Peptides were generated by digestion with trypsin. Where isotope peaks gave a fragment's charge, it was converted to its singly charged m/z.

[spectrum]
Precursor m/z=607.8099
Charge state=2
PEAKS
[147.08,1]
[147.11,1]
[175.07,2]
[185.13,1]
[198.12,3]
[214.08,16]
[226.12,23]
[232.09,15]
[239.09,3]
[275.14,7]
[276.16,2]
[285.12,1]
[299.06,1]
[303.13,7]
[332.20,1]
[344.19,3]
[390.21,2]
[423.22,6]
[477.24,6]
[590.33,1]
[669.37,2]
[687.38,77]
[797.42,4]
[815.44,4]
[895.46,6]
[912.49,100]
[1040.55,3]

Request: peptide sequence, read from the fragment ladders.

The uncharged mass of the precursor at m/z 607.8099 (2+) is 1213.605 Da.

We read the y series from the C-terminus, starting from water plus a proton (19.018):
y? 390.21: +371.19 = a gap that this step does not resolve
y? 477.24: +87.03 = S
y? 590.33: +113.09 = L/I
y? 687.38: +97.05 = P
y? 815.44: +128.06 = Q
y? 912.49: +97.05 = P
y? 1040.55: +128.06 = maybe Q, or A + G; order not shown
From the last y ion up to MH+: 174.06 = perhaps S + S

b ions: N-terminus first, starting mass one proton (1.007):
b2 175.07: +174.06 = perhaps S + S
b3 232.09: +57.02 = G
b4 303.13: +71.04 = A

Partial sequence: (174.06 Da)GAPQPLS(371.19 Da). L stands for leucine or isoleucine, which have the same mass.

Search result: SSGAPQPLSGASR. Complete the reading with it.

The gap of 174.06 is SS, calculated 174.064.
The gap of 371.19 is GASR, calculated 371.192.
Whole peptide: calculated 1213.605 Da, measured 1213.605.

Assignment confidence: 0.99
Annotation: y(4) (390.21); y(5) +S (477.24); y(6) +L (590.33); y(7) +P (687.38); y(7) 2+ (344.19); y(8) +Q (815.44); y(9) +P (912.49); y(11) +GA (1040.55); b(2) +SS (175.07); b(3) +G (232.09); b(4) +A (303.13); y(7)-H2O (669.37); y(8)-H2O (797.42); y(9)-NH3 (895.46); b(3)-H2O (214.08); b(4)-H2O (285.12); a(2) (147.08); a(4) (275.14); internal PQ-CO (198.12); internal PQ (226.12)